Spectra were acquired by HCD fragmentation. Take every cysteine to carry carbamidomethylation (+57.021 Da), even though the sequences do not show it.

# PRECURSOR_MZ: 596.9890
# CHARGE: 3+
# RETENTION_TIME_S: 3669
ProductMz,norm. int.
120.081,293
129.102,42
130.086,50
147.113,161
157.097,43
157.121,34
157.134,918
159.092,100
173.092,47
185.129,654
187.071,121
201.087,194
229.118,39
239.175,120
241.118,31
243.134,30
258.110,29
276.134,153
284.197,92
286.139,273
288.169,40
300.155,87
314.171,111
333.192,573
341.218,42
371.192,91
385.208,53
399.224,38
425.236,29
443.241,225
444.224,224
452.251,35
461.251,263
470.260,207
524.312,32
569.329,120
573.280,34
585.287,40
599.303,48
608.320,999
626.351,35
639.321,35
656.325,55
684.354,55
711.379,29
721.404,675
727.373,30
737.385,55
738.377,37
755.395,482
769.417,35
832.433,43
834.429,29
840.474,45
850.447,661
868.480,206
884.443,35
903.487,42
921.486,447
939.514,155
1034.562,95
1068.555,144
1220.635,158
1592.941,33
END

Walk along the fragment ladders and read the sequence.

A neutral mass of 1787.945 Da follows from the precursor at m/z 596.9890 with charge 3+.

Series: y; read from: C-terminus; start: water plus a proton (19.018):
y1 147.113: +128.095 = K
y2 333.192: +186.079 = W
y3 461.251: +128.059 = Q
y4 608.320: +147.069 = F
y5 721.404: +113.084 = L/I
y6 850.447: +129.043 = E
y7 921.486: +71.039 = A
y8 1034.562: +113.076 = L/I
y ion 1220.635: +186.073 = a gap, perhaps W, or A + D, or E + G
End of the y ladder to MH+: 568.32 = an open gap

b-ion ladder, read starting at the N-terminus, from a single proton (1.007):
b2 185.129: +184.122 = a gap, perhaps A + L/I
b3 284.197: +99.068 = V
b4 341.218: +57.021 = G
b5 470.260: +129.042 = E
b6 569.329: +99.069 = V
b7 626.351: +57.022 = G
b8 755.395: +129.044 = E
b9 868.480: +113.085 = L/I
b10 939.514: +71.034 = A
b11 1068.555: +129.041 = E

What the steps support is [gap 184.122]VGEVGELAELFQWK; they leave the rest open. L stands for leucine or isoleucine, which have the same mass.

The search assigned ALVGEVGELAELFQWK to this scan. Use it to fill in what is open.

184.122 Da is AL, whose residues add up to 184.121.
Whole peptide: calculated 1787.946 Da, measured 1787.945.

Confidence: secure, 99%
Peak assignments: 120.081 = imm. F, 129.102 = y1-H2O, 130.086 = y1-NH3, 147.113 = y1, 157.097 = int VG, 157.134 = a2, 159.092 = imm. W, 173.092 = int AE-CO, 185.129 = b2, 187.071 = int GE, 201.087 = int AE, 229.118 = int EV, 243.134 = int EL, 276.134 = int FQ, 284.197 = b3, 286.139 = int VGE, 300.155 = int GEL, 314.171 = int ELA, 333.192 = y2, 341.218 = b4, 371.192 = int GELA, 385.208 = int VGEV, 399.224 = int LVGE, 443.241 = y3-H2O, 444.224 = y3-NH3, 452.251 = b5-H2O, 461.251 = y3, 470.260 = b5, 569.329 = b6, 608.320 = y4, 626.351 = b7, 721.404 = y5, 737.385 = b8-H2O, 755.395 = b8, 832.433 = y6-H2O, 850.447 = y6, 868.480 = b9, 921.486 = y7, 939.514 = b10, 1034.562 = y8, 1068.555 = b11, 1220.635 = y10